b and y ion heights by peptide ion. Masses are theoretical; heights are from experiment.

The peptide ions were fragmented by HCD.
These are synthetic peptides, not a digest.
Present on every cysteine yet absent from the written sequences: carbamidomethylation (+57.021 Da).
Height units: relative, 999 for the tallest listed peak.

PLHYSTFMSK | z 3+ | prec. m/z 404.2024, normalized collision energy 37
147.113 : 730 (y1), 174.605 : 48 (b3^2),
211.144 : 33 (b2), 234.145 : 999 (y2),
256.137 : 47 (b4^2), 299.653 : 54 (b5^2),
348.203 : 789 (b3), 365.185 : 438 (y3),
511.266 : 111 (b4), 512.254 : 144 (y4),
598.298 : 32 (b5), 613.301 : 42 (y5),
700.333 : 92 (y6), 863.397 : 38 (y7)

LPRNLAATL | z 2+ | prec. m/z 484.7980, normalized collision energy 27
132.102 : 202 (y1), 211.144 : 7 (b2),
233.150 : 586 (y2), 241.148 : 2 (b4^2),
297.690 : 17 (b5^2), 304.187 : 43 (y3),
333.208 : 75 (b6^2), 367.245 : 12 (b3),
368.727 : 80 (b7^2), 375.224 : 11 (y4),
419.251 : 196 (b8^2), 428.256 : 26 (y8^2),
481.288 : 30 (b4), 594.372 : 99 (b5),
665.409 : 402 (b6), 736.446 : 999 (b7),
758.452 : 19 (y7), 837.494 : 352 (b8),
855.505 : 74 (y8)

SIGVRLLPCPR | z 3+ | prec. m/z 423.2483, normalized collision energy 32
175.119 : 28 (y1), 201.123 : 44 (b2),
257.161 : 3 (b5^2), 258.145 : 4 (b3),
265.131 : 25 (y4^2), 272.172 : 38 (y2),
313.703 : 1 (b6^2), 432.202 : 20 (y3),
456.266 : 12 (y7^2), 505.800 : 18 (y8^2),
513.314 : 24 (b5), 529.255 : 200 (y4),
534.311 : 999 (y9^2), 590.853 : 38 (y10^2),
626.398 : 20 (b6), 642.339 : 29 (y5),
739.482 : 7 (b7), 755.423 : 36 (y6),
911.524 : 8 (y7)